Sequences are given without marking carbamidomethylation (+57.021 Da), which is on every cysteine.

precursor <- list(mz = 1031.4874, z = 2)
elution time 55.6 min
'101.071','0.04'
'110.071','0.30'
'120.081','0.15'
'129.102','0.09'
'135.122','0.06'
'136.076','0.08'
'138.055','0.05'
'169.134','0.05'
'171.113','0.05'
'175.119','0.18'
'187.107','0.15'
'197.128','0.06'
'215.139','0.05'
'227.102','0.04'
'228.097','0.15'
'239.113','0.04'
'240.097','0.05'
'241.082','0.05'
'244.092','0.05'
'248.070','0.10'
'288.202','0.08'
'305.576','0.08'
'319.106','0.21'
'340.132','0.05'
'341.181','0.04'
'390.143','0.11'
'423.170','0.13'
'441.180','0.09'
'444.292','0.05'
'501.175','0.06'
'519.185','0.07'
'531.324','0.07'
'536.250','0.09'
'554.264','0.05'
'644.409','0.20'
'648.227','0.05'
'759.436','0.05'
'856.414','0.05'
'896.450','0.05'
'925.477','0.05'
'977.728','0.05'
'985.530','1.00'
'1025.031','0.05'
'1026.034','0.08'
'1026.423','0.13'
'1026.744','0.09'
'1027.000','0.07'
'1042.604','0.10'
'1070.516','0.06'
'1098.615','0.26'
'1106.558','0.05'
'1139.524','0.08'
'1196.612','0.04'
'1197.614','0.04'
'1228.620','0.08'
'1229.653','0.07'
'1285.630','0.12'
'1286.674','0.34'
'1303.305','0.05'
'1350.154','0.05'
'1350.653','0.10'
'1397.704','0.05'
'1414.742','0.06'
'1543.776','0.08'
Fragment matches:
m/z 101.071: immonium Q
m/z 175.119: y1
m/z 227.102: int. PE
m/z 248.070: b2
m/z 288.202: y2
m/z 319.106: b3
m/z 390.143: b4
m/z 444.292: y4
m/z 501.175: b5-H2O
m/z 519.185: b5
m/z 531.324: y5
m/z 644.409: y6
m/z 648.227: b6
m/z 759.436: y7
m/z 985.530: y9
m/z 1098.615: y10
m/z 1229.653: y11
m/z 1286.674: y12
m/z 1397.704: y13-NH3
m/z 1414.742: y13
m/z 1543.776: y14
Best candidate: SCAAEEQGMLPEDLSGVIR
How sure: 0.99
PTMs: only the fixed ones; Molecular formula: C84H140N24O32S2; Calculated monoisotopic mass: 2060.9507 Da; Precursor error: +4.6 ppm; Bond coverage: 15 of 18; Protein match: Guanine nucleotide-binding protein G(i) subunit alpha-2 (Gnai2, P08752); Organism: Mus musculus; Measured neutral mass: 2060.960 Da; Order not shown by the fragments: S1-C2, P11-E12, G16-V17

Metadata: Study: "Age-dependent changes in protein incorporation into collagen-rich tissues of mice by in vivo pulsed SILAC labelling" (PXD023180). Species sampled: Mus musculus. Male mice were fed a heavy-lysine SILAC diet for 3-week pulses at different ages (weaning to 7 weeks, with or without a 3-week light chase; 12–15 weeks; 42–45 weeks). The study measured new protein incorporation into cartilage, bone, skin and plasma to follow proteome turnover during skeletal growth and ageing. Conditions of this sample: treatment: pulsed SILAC heavy lysine diet. Enzyme used for proteolysis: trypsin. Which fragmentation method? HCD.